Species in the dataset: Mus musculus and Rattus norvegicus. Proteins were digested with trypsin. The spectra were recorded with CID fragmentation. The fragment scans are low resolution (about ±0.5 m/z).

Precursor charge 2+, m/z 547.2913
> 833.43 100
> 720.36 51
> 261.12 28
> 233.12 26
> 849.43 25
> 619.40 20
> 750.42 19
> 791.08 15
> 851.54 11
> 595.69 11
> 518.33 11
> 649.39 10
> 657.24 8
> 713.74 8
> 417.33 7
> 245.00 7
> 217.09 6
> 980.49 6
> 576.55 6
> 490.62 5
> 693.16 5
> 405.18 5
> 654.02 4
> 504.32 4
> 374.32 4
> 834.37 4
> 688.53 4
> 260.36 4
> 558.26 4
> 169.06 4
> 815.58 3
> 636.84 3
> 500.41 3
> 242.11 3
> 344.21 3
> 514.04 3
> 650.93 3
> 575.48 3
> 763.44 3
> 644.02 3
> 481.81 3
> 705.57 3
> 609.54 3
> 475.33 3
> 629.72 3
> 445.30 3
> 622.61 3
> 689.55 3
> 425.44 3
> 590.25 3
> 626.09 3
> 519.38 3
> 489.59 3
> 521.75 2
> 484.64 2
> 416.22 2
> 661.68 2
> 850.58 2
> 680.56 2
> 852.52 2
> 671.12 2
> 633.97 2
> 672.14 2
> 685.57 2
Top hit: LFITDDELK
Match confidence: probable
Formula: C50H80N10O17
Calculated mass: 1092.5703 Da
Bonds covered: 6 of 8
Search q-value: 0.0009
Order taken from the database: D6-E7, L8-K9
Peaks accounted for: a2 233.12 | y2 260.36 | b2 261.12 | b3 374.32 | b4 475.33 | y4 504.32 | b5 590.25 | y5 619.40 | y6 720.36 | y7 833.43 | y8 980.49